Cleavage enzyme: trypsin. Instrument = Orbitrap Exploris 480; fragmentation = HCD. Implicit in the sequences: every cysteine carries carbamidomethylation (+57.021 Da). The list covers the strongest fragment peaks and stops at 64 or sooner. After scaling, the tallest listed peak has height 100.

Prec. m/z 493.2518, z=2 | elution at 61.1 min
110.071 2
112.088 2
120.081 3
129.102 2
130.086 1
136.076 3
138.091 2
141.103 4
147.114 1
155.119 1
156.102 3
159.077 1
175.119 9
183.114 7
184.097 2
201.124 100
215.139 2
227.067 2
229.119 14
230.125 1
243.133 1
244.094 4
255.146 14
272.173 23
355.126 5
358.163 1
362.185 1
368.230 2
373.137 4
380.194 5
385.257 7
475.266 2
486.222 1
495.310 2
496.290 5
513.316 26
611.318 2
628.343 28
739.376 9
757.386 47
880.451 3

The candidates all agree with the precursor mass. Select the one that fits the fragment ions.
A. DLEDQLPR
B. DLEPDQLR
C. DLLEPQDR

A, peptide DLEDQLPR.

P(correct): 99%
Annotated peaks:
  112.088 Imm-R-NH3
  175.119 y(1)
  201.124 a(2)
  215.139 internal LE-CO
  229.119 b(2)
  243.133 internal LE
  244.094 internal DQ
  255.146 y(2)-NH3
  272.173 y(2)
  355.126 internal EDQ-H2O
  358.163 b(3)
  368.230 y(3)-NH3
  373.137 internal EDQ
  385.257 y(3)
  486.222 internal LEDQ
  496.290 y(4)-NH3
  513.316 y(4)
  611.318 y(5)-NH3
  628.343 y(5)
  739.376 y(6)-H2O
  757.386 y(6)